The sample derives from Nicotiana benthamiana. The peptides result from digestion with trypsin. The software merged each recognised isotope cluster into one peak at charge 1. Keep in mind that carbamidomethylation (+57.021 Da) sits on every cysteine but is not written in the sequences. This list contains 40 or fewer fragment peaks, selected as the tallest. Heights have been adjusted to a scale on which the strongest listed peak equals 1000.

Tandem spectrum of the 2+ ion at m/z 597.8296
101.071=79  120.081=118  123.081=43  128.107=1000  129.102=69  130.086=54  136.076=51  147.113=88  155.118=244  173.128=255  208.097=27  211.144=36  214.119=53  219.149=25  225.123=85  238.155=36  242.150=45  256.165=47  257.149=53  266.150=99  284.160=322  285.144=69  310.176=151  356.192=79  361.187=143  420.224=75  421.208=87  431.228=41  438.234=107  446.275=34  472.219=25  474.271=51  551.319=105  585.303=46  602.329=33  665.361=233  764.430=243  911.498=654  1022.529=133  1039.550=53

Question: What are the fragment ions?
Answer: 101.071 [imm Q], 120.081 [imm F], 128.107 [a1], 129.102 [y1-H2O], 130.086 [y1-NH3], 136.076 [imm Y], 147.113 [y1], 214.119 [internal-VN], 242.150 [internal-LQ], 256.165 [a2], 266.150 [b2-H2O], 284.160 [b2], 310.176 [y2], 356.192 [internal-NLQ], 361.187 [internal-FVN], 420.224 [y3-H2O], 421.208 [y3-NH3], 431.228 [b3], 438.234 [y3], 474.271 [internal-FVNL], 551.319 [y4], 665.361 [y5], 764.430 [y6], 911.498 [y7], 1022.529 [y8-NH3], 1039.550 [y8]

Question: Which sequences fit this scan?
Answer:
* (+42.01)-LQFVNLQYK [fairly high]

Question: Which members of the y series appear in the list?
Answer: y1, y2, y3, y4, y5, y6, y7 and y8.